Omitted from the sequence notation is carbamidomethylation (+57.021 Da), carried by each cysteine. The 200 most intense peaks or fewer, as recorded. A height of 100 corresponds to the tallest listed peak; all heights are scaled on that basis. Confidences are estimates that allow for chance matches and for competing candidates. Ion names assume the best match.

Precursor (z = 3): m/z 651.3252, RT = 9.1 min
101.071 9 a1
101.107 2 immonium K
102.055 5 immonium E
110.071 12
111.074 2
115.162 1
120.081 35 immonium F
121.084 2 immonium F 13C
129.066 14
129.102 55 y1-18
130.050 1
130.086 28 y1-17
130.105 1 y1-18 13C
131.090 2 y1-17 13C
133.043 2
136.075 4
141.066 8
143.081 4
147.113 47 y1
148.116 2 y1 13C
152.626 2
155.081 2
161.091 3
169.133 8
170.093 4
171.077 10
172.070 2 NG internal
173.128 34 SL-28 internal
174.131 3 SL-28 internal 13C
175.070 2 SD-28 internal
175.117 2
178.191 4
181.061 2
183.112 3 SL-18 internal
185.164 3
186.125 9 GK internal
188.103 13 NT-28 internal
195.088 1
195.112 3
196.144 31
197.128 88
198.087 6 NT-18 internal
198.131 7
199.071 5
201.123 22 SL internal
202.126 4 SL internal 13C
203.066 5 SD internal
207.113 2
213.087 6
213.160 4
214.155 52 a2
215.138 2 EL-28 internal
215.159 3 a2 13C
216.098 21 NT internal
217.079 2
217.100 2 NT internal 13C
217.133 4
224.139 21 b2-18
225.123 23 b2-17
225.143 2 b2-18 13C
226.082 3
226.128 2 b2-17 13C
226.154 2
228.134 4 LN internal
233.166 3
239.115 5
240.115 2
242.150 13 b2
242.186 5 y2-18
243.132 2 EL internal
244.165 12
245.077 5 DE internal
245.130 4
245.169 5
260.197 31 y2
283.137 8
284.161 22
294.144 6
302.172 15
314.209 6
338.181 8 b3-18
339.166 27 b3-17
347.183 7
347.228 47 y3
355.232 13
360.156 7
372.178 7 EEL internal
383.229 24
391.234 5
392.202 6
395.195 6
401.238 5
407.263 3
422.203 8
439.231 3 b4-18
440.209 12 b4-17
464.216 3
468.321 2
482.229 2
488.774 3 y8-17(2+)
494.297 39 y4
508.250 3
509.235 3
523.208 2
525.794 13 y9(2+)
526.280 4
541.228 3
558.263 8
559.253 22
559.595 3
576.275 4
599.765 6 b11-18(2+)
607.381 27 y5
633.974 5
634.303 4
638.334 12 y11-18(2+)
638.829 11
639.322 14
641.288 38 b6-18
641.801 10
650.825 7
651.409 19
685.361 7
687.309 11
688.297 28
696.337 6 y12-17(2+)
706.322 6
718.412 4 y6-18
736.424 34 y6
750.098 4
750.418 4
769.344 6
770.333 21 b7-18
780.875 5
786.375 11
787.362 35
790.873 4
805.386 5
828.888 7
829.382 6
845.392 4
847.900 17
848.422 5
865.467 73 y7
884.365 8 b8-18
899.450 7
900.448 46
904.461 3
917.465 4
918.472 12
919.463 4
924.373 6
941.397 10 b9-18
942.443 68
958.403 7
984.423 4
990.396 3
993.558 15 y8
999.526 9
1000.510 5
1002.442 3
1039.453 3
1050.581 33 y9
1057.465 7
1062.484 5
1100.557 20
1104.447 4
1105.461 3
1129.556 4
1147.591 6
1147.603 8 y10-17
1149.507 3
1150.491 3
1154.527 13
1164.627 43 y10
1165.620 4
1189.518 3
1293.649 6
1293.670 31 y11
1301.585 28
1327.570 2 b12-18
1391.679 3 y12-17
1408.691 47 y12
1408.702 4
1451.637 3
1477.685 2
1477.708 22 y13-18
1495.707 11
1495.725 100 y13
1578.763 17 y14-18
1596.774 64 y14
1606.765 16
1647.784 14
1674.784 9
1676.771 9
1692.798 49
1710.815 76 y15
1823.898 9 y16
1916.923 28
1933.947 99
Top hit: QLNTSDENGKEELFSLK, 99%
PTMs: none; Elemental formula: C83H134N22O32; Share of listed intensity explained: 52%; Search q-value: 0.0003; Measured neutral mass: 1950.954 Da

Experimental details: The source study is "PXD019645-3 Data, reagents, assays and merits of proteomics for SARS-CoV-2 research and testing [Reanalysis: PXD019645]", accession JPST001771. The sample: material: cells. Protein digestion was performed with trypsin. Tandem mass spectra were obtained on Orbitrap Fusion Lumos.